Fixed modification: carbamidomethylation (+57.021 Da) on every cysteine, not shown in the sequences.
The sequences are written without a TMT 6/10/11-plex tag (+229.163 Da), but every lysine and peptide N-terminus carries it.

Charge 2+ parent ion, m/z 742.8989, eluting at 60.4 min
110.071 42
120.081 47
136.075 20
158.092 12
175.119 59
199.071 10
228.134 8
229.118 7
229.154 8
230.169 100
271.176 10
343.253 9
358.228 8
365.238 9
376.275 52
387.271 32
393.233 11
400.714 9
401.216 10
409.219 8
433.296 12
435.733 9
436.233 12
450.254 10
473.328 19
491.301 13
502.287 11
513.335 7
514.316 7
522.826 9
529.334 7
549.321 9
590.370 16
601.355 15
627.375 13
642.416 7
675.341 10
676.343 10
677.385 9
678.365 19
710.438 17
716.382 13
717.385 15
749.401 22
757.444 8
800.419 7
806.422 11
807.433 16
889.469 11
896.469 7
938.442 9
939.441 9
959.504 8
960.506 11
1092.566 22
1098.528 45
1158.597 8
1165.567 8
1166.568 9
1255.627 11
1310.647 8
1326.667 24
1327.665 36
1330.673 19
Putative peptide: YGVEAFSDVLR
Confidence: 99%
Also possible: none found
Mods: only the fixed ones
Calculated mass: 1483.7874 Da
Error: -2.8 ppm
Intensity explained: 43%
Backbone bonds with an ion: 8 of 10
Organism: Mus musculus
Precursor neutral mass: 1483.783 Da
Residues whose order the peaks leave open: S7-D8, V9-L10
Marked peaks: 120.081 = Imm-F; 136.075 = Imm-Y; 158.092 = y1-NH3+; 175.119 = y1+; 230.169 = whole tag; 271.176 = y2-NH3+; 365.238 = a1+; 387.271 = y3+; 393.233 = b1+; 450.254 = b2+; 549.321 = b3+; 678.365 = b4+; 749.401 = b5+; 807.433 = y7+; 896.469 = b6+; 1092.566 = y10+; 1098.528 = b8+

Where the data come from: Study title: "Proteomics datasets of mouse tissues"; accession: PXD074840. The sample was taken from Mus musculus. Protease: trypsin. Tandem mass spectra were obtained on Orbitrap Exploris 240 by means of HCD fragmentation.